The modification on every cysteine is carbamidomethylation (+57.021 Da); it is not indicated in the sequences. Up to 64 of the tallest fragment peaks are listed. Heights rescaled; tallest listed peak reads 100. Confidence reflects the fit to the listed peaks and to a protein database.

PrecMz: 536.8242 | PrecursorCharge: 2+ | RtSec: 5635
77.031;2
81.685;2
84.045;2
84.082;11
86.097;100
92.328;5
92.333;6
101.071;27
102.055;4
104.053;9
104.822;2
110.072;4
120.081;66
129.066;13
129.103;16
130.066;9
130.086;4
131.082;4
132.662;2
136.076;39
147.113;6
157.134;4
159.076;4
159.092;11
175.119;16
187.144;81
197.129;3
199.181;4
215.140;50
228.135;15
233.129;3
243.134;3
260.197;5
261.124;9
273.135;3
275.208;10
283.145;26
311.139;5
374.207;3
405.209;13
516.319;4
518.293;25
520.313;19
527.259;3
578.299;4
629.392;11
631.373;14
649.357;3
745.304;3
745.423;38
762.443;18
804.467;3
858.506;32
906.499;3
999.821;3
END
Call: TLINILTER - very strong
Modified residues: none
Calculated monoisotopic mass: 1071.6288 Da
Taxon: Mus musculus
Observed mass: 1071.634 Da
Identified fragments:
m/z 175.119: y1
m/z 405.209: y3
m/z 518.293: y4
m/z 631.373: y5
m/z 745.423: y6
m/z 858.506: y7
m/z 215.140: b2
m/z 197.129: b2-H2O
m/z 187.144: a2
m/z 228.135: IN internal
m/z 84.045: imm. E-H2O
m/z 86.097: imm. L/I
m/z 102.055: imm. E

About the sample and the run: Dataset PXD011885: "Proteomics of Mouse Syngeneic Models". Organism(s): Mus musculus. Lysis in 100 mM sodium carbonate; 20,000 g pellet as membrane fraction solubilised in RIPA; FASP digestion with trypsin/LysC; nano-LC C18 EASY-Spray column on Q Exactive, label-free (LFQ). The sample: strain: RENCA; tumor type: renal cancer; extract: membrane-enriched fraction. For digestion, trypsin was used. Tandem mass spectra were obtained on Q Exactive by means of HCD fragmentation.